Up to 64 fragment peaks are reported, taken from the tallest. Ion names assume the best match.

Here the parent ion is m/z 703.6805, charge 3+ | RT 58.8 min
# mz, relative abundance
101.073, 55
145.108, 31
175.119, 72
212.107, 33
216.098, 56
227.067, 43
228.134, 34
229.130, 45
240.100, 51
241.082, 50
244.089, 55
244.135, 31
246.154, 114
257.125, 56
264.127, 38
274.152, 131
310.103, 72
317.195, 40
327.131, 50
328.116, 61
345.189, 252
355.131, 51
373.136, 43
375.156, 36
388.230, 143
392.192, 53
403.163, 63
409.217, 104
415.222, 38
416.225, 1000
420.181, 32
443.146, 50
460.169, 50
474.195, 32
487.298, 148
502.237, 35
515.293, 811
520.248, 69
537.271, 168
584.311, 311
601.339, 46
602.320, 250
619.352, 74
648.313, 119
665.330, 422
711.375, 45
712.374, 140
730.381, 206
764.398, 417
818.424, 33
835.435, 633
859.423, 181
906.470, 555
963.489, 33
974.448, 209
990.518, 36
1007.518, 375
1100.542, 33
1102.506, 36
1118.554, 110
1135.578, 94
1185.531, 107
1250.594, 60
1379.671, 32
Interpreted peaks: tag ion = 145.108, y1 = 175.119, int. SQ = 216.098, int. VQ = 228.134, y2-NH3 = 229.130, int. DQ = 244.089, y2 = 246.154, b1 = 274.152, a2 = 317.195, b2 = 345.189, int. QED = 373.136, a3 = 388.230, y3-NH3 = 392.192, y3 = 409.217, b3 = 416.225, a4 = 487.298, b4 = 515.293, y4-NH3 = 520.248, y4 = 537.271, b5-H2O = 584.311, b5 = 602.320, y5-NH3 = 648.313, y5 = 665.330, b6-H2O = 712.374, b6 = 730.381, y6 = 764.398, y7-NH3 = 818.424, y7 = 835.435, b7 = 859.423, y8 = 906.470, b8 = 974.448, y9 = 1007.518, b9 = 1102.506, y10-NH3 = 1118.554, y10 = 1135.578, b10-H2O = 1185.531, y11 = 1250.594, y12 = 1379.671
Ranking:
- (itraq4)-EAAVSQEDQTAAVQQYAR | 99%
Modifications: an iTRAQ 4-plex tag on the N-terminus | Chemical formula: C85[13C]3H141N26[15N]O33 | Calculated mass: 2108.0256 Da | Precursor error: -2.8 ppm | Intensity explained: 87% | Backbone bonds with an ion: 17 of 17 | From protein: 30S ribosomal protein S1 (DN052_02460, A0A2W1K5E4) | Location: 526-543 | Organism: Acidithiobacillus ferrooxidans | Observed mass: 2108.020 Da | Residues whose order the peaks leave open: none

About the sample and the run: The sample was prepared from Acidithiobacillus ferrooxidans ATCC 53993. Sample conditions: strain: ATCC 53993; material: cells; itraq mix: control (114), adapted to 100 mM CdSO4 (115), 60 min shock in 75 mM CdSO4 (116). Digestion of the proteins employed trypsin. Acquisition was done on TripleTOF 5600.